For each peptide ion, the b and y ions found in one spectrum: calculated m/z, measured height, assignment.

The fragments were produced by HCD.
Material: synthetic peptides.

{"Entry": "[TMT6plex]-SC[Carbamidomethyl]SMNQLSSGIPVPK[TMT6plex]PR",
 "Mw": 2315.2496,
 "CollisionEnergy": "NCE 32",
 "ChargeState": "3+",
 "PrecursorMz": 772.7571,
 "mz_values": [175.119, 272.172, 317.202, 363.745, 461.805, 477.233, 518.347, 546.858, 564.265, 590.374, 633.890, 690.432, 695.305, 726.482, 809.348, 811.483, 825.551, 877.003, 920.519, 922.604, 937.407, 1000.535, 1023.050, 1035.688, 1050.491, 1092.709, 1137.523, 1179.741, 1224.555, 1266.773, 1281.577, 1379.857, 1394.661],
 "intensity_values": [40, 40, 30, 100, 460, 30, 30, 30, 100, 40, 40, 30, 150, 210, 150, 20, 30, 10, 20, 1000, 250, 20, 20, 20, 90, 70, 50, 70, 20, 130, 190, 30, 80],
 "assignment": ["y1", "y2", "b1", "y4²⁺", "y6²⁺", "b2", "y7²⁺", "y8²⁺", "b3", "y9²⁺", "y10²⁺", "y11²⁺", "b4", "y4", "b5", "y13²⁺", "y5", "y14²⁺", "y15²⁺", "y6", "b6", "y16²⁺", "b15²⁺", "y7", "b7", "y8", "b8", "y9", "b9", "y10", "b10", "y11", "b11"]}

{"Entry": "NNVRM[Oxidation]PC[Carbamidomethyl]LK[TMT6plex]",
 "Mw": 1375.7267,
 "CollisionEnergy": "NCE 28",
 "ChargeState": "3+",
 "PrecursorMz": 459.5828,
 "mz_values": [229.093, 242.635, 328.162, 364.679, 373.725, 376.276, 447.243, 484.263, 489.360, 525.294, 574.828, 631.298, 631.849, 649.390, 746.443],
 "intensity_values": [238, 48, 95, 71, 190, 881, 71, 48, 524, 1000, 833, 95, 214, 95, 143],
 "assignment": ["b2", "b4²⁺", "b3", "b6²⁺", "y4²⁺", "y1", "y5²⁺", "b4", "y2", "y6²⁺", "y7²⁺", "b5", "y8²⁺", "y3", "y4"]}

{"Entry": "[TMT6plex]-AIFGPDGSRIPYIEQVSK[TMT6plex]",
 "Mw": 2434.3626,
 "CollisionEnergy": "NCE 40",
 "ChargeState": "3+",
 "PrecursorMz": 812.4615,
 "mz_values": [301.207, 376.276, 414.291, 463.308, 561.360, 562.376, 565.811, 596.842, 618.381, 622.353, 670.880, 690.435, 715.434, 752.411, 774.951, 803.462, 808.954, 819.477, 830.461, 860.975, 873.475, 887.482, 909.502, 932.561, 937.504, 938.012, 974.514, 987.038, 1011.547, 1030.554, 1068.089, 1095.625, 1130.616, 1192.677, 1305.762, 1503.816, 1720.943],
 "intensity_values": [1000, 320, 680, 460, 350, 290, 160, 20, 320, 20, 10, 170, 30, 40, 10, 520, 10, 190, 340, 90, 50, 50, 40, 100, 50, 100, 60, 10, 80, 10, 20, 50, 30, 240, 50, 10, 20],
 "assignment": ["b1", "y1", "b2", "y2", "b3", "y3", "b9²⁺", "y8²⁺", "b4", "b10²⁺", "b11²⁺", "y4", "b5", "b12²⁺", "y11²⁺", "y12²⁺", "b13²⁺", "y5", "b6", "y13²⁺", "b14²⁺", "b7", "y14²⁺", "y6", "b15²⁺", "y15²⁺", "b8", "b16²⁺", "y16²⁺", "b17²⁺", "y17²⁺", "y7", "b9", "y8", "y9", "b12", "y13"]}

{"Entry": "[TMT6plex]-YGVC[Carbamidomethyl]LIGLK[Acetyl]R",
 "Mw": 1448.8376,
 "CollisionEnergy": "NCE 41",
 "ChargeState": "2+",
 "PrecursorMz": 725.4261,
 "mz_values": [175.119, 345.224, 393.234, 450.255, 458.309, 515.330, 529.313, 549.323, 628.414, 709.354, 741.498, 822.438, 901.529, 935.522, 992.544, 1000.597, 1057.619, 1105.628],
 "intensity_values": [1000, 150, 360, 500, 60, 210, 30, 410, 130, 670, 90, 430, 120, 150, 260, 40, 240, 40],
 "assignment": ["y1", "y2", "b1", "b2", "y3", "y4", "y9²⁺", "b3", "y5", "b4", "y6", "b5", "y7", "b6", "b7", "y8", "y9", "b8"]}

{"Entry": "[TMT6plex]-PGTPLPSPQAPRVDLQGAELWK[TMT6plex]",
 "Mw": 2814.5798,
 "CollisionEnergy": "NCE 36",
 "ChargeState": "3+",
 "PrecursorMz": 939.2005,
 "mz_values": [376.276, 384.244, 485.292, 562.355, 675.439, 695.429, 804.482, 820.970, 821.959, 856.488, 875.519, 879.514, 920.518, 932.540, 942.531, 969.044, 1060.599, 1061.086, 1071.081, 1104.625, 1117.628, 1127.623, 1166.155, 1173.683, 1175.662, 1216.679, 1220.663],
 "intensity_values": [750, 167, 667, 333, 250, 500, 167, 83, 667, 83, 1000, 167, 167, 333, 83, 167, 167, 583, 250, 167, 83, 167, 833, 333, 167, 83, 83],
 "assignment": ["y1", "b2", "b3", "y2", "y3", "b5", "y4", "y12²⁺", "b14²⁺", "y13²⁺", "y5", "b7", "y14²⁺", "y6", "b16²⁺", "y15²⁺", "y7", "y17²⁺", "b19²⁺", "b9", "y18²⁺", "b20²⁺", "y19²⁺", "y8", "b10", "y20²⁺", "b21²⁺"]}

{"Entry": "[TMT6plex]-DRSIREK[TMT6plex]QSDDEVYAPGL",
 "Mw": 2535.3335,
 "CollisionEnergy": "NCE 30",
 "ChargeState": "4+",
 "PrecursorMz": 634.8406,
 "mz_values": [132.102, 189.123, 286.176, 345.197, 357.213, 558.649, 596.992, 640.006, 673.029, 727.383, 751.062, 779.957, 802.420, 894.984, 959.505, 1009.039, 1090.571],
 "intensity_values": [40, 20, 750, 50, 50, 140, 220, 200, 340, 660, 1000, 20, 100, 30, 40, 50, 40],
 "assignment": ["y1", "y2", "y3", "b1", "y4", "b10³⁺", "b11³⁺", "b12³⁺", "b13³⁺", "b14³⁺", "b15³⁺", "b9²⁺", "b17³⁺", "b11²⁺", "b12²⁺", "b13²⁺", "b14²⁺"]}

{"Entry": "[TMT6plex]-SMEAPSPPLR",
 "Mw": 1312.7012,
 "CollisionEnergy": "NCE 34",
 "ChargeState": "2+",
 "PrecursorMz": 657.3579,
 "mz_values": [175.119, 288.203, 317.202, 385.256, 448.243, 482.309, 569.341, 577.285, 648.322, 666.393, 737.430, 745.375, 832.407, 866.473, 997.514, 1139.597],
 "intensity_values": [740, 30, 340, 50, 230, 260, 40, 700, 1000, 450, 480, 80, 630, 110, 130, 100],
 "assignment": ["y1", "y2", "b1", "y3", "b2", "y4", "y5", "b3", "b4", "y6", "y7", "b5", "b6", "y8", "y9", "b9"]}

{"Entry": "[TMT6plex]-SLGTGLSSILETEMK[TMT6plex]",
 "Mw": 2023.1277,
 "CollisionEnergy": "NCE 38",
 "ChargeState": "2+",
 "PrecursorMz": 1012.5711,
 "mz_values": [317.202, 376.276, 430.286, 487.308, 507.316, 588.355, 636.359, 645.377, 737.406, 758.461, 845.493, 866.449, 932.525, 979.533, 1045.609, 1092.617, 1158.693, 1179.649, 1266.681, 1287.736, 1379.765, 1388.783, 1436.787, 1517.826, 1537.834, 1594.856, 1707.940],
 "intensity_values": [1000, 870, 590, 440, 810, 390, 370, 610, 600, 480, 380, 380, 490, 480, 310, 150, 250, 190, 270, 220, 60, 70, 110, 100, 60, 100, 50],
 "assignment": ["b1", "y1", "b2", "b3", "y2", "b4", "y3", "b5", "y4", "b6", "b7", "y5", "b8", "y6", "b9", "y7", "b10", "y8", "y9", "b11", "y10", "b12", "y11", "b13", "y12", "y13", "y14"]}

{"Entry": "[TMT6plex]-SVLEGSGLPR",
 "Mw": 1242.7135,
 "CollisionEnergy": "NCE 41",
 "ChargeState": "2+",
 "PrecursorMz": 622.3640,
 "mz_values": [175.119, 272.172, 317.202, 385.256, 416.271, 442.277, 529.355, 586.331, 658.397, 715.419, 802.451, 828.457, 859.472, 927.526, 972.556],
 "intensity_values": [468, 581, 871, 97, 839, 129, 661, 807, 500, 419, 419, 290, 1000, 258, 145],
 "assignment": ["y1", "y2", "b1", "y3", "b2", "y4", "b3", "y6", "b4", "b5", "b6", "y8", "b7", "y9", "b8"]}

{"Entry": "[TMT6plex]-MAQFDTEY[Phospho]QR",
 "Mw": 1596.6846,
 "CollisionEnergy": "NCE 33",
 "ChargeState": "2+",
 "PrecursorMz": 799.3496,
 "mz_values": [175.119, 303.178, 361.211, 432.248, 546.207, 560.306, 675.250, 707.375, 776.297, 822.402, 891.324, 923.449, 1038.393, 1052.492, 1166.451, 1237.489, 1295.522, 1423.580],
 "intensity_values": [450, 70, 580, 360, 270, 390, 60, 160, 1000, 930, 130, 100, 150, 240, 20, 180, 50, 50],
 "assignment": ["y1", "y2", "b1", "b2", "y3", "b3", "y4", "b4", "y5", "b5", "y6", "b6", "y7", "b7", "y8", "y9", "b8", "b9"]}

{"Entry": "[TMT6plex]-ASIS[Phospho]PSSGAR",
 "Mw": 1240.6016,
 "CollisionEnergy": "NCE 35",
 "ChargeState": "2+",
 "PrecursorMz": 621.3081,
 "mz_values": [175.119, 246.156, 301.207, 303.178, 388.239, 390.210, 477.242, 501.323, 574.294, 668.322],
 "intensity_values": [240, 20, 190, 90, 150, 90, 20, 90, 1000, 30],
 "assignment": ["y1", "y2", "b1", "y3", "b2", "y4", "y5", "b3", "y6", "b4"]}

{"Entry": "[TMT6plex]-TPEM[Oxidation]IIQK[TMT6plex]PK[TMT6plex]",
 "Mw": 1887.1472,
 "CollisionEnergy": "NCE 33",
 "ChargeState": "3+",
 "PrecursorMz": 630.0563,
 "mz_values": [331.218, 376.276, 415.797, 473.328, 479.826, 536.368, 557.313, 592.910, 666.428, 704.349, 708.420, 779.476, 817.433, 830.586, 930.517, 958.645, 1071.729],
 "intensity_values": [1000, 110, 130, 870, 210, 220, 130, 100, 60, 70, 240, 380, 60, 40, 30, 80, 30],
 "assignment": ["b1", "y1", "y3²⁺", "y2", "y4²⁺", "y5²⁺", "b3", "y6²⁺", "y7²⁺", "b4", "b8²⁺", "y9²⁺", "b5", "y3", "b6", "y4", "y5"]}

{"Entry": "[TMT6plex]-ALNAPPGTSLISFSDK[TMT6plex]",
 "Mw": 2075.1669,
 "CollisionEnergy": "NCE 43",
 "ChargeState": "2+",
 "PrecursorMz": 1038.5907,
 "mz_values": [301.207, 376.276, 414.291, 491.303, 528.334, 578.335, 599.371, 696.424, 725.403, 739.409, 812.435, 925.519, 1038.578, 1125.635, 1283.704, 1380.757, 1477.810],
 "intensity_values": [630, 500, 450, 60, 1000, 130, 290, 20, 80, 20, 180, 60, 40, 20, 20, 40, 20],
 "assignment": ["b1", "y1", "b2", "y2", "b3", "y3", "b4", "b5", "y4", "y12²⁺", "y5", "y6", "b9", "y8", "y10", "y11", "y12"]}

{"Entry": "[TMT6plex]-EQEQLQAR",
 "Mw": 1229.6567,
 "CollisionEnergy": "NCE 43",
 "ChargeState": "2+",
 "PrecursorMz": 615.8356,
 "mz_values": [175.119, 246.156, 359.213, 374.215, 487.271, 615.357, 744.373, 857.457, 872.458, 985.515],
 "intensity_values": [700, 150, 420, 100, 440, 290, 1000, 310, 290, 130],
 "assignment": ["y1", "y2", "b1", "y3", "b2", "y5", "b4", "b5", "y7", "b6"]}